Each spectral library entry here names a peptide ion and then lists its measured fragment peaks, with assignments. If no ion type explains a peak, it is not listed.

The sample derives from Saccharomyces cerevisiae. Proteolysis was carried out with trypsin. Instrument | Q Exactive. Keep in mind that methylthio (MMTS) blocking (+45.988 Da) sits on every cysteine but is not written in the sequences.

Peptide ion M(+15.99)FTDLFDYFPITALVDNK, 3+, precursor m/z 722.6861
183.148 : 658 (internal PI-CO) | 211.143 : 251 (internal PI)
215.139 : 93 (internal IT) | 261.156 : 392 (y2)
263.101 : 60 (internal FD) | 267.115 : 98 (a2)
286.174 : 83 (internal ITA) | 295.110 : 116 (b2)
376.181 : 324 (y3) | 383.226 : 214 (internal PITA)
396.156 : 73 (b3) | 475.249 : 360 (y4)
485.779 : 78 (y9^2+) | 496.310 : 303 (internal PITAL)
511.183 : 197 (b4) | 588.332 : 90 (y5)
595.380 : 98 (internal PITALV) | 624.269 : 282 (b5)
659.367 : 220 (y6) | 760.419 : 806 (y7)
771.329 : 76 (b6) | 873.499 : 273 (y8)
886.363 : 395 (b7) | 970.548 : 1000 (y9)
1031.408 : 71 (b8-H2O) | 1049.421 : 109 (b8)
Conf.: very high, 99%